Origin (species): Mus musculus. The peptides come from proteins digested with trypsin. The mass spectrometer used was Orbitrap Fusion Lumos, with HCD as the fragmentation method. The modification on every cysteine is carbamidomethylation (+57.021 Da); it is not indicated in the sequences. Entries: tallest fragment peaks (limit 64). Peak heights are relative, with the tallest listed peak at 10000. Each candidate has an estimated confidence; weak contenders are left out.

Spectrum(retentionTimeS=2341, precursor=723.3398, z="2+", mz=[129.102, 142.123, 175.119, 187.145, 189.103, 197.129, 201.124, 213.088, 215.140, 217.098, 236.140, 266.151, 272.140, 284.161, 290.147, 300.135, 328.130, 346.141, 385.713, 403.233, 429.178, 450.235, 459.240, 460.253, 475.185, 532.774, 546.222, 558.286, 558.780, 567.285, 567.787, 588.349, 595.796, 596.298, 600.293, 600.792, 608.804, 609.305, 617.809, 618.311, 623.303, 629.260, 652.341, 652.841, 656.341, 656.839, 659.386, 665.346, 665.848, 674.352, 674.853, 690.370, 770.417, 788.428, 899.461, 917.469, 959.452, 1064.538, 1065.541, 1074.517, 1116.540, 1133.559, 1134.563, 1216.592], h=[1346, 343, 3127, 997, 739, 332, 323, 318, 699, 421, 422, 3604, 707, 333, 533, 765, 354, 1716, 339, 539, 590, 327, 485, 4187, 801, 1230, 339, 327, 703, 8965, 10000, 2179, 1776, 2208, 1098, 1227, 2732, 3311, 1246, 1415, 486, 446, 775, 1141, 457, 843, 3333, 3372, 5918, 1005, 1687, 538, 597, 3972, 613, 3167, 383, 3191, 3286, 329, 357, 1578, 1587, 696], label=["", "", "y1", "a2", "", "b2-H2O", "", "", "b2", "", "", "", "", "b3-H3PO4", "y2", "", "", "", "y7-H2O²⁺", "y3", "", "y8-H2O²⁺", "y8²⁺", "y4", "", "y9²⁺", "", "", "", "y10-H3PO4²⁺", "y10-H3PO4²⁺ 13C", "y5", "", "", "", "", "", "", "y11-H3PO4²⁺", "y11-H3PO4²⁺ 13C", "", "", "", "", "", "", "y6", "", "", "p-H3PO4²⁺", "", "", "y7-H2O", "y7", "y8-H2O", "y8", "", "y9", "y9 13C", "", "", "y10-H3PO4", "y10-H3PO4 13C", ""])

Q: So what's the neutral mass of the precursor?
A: The calculation (m/z − 1.00728) × 2 returns 1444.665 Da.

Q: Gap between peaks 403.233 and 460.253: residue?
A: The spacing comes out at 57.020. That corresponds to glycine (G), residue mass 57.021.

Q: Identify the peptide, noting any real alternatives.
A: ITS[+79.9663]FEEAKGLDR - high

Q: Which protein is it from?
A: Protein phosphatase 3 catalytic subunit alpha (Ppp3ca, P63328), residues 467 to 478.

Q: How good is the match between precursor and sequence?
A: m/z calculated: 723.3372. Resulting error: +3.5 ppm.

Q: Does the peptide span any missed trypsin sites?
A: 1 missed, following K8.

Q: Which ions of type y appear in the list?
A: y1, y2, y3, y4, y5, y6, y7, y8 and y9.